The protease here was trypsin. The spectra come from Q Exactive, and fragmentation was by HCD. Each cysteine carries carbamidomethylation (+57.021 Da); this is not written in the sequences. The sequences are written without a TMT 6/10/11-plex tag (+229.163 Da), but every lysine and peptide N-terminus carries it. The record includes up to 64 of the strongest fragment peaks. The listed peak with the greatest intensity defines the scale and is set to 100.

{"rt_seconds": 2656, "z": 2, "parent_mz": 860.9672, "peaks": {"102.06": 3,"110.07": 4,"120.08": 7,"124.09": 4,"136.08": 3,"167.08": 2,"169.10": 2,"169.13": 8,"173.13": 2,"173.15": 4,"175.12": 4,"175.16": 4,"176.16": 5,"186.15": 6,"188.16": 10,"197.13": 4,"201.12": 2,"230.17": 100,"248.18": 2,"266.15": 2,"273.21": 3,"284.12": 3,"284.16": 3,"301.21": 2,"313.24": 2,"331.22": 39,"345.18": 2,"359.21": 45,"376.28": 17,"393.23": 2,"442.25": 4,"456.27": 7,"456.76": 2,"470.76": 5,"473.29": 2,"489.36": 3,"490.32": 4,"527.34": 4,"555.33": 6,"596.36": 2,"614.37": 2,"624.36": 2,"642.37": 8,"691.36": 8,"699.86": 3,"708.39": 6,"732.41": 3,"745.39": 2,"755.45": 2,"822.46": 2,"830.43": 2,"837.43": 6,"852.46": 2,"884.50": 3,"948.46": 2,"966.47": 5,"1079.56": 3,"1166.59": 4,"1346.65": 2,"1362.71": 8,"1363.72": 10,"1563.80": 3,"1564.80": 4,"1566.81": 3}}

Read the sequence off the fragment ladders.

Given a precursor m/z of 860.9672 and a charge of 2+, the neutral mass equals 1719.920 Da.

With water plus a proton (19.018) as the starting point, the y ladder from the C-terminus reads:
y1 376.28: +357.26 = K(+229.16)
y2 490.32: +114.04 = N
y? 708.39: +218.07 = a gap that may be A + M(+15.99), or M + S (this step gives no order)
y? 837.43: +129.04 = E
y? 966.47: +129.04 = E
y? 1079.56: +113.09 = L/I
y? 1166.59: +87.03 = S
y? 1362.71: +196.12 = a gap that may be P + V (this step gives no order)
Going from the last y ion to the whole peptide (MH+): 358.22 = E with the terminal +229.16

b ladder, read from the N-terminal end, beginning with a proton (1.007):
b1 359.21: +358.20 = E with the terminal +229.16
b2 456.27: +97.06 = P
b3 555.33: +99.06 = V
b4 642.37: +87.04 = S
b5 755.45: +113.08 = L/I
b6 884.50: +129.05 = E

What the steps support is EPVSLEE{218.07}NK; they leave the rest open. Any L could be I.

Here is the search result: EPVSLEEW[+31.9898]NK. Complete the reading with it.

Gap 218.07 -> W[+31.9898] (218.069)
Peptide mass: 1719.909 Da (calculated).

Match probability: 90%
Annotation: {"102.06": "immonium E", "169.13": "int. PV-CO", "173.13": "int. SL-CO", "197.13": "int. PV", "201.12": "int. SL", "230.17": "intact tag", "266.15": "int. PVS-H2O", "284.16": "int. PVS", "331.22": "a1", "359.21": "b1", "376.28": "y1", "456.27": "b2", "473.29": "y2-NH3", "490.32": "y2", "527.34": "a3", "555.33": "b3", "614.37": "a4", "624.36": "b4-H2O", "642.37": "b4", "691.36": "y3-NH3", "708.39": "y3", "755.45": "b5", "837.43": "y4", "884.50": "b6", "948.46": "y5-H2O", "966.47": "y5", "1079.56": "y6", "1166.59": "y7", "1362.71": "y9", "1363.72": "y9 M+1"}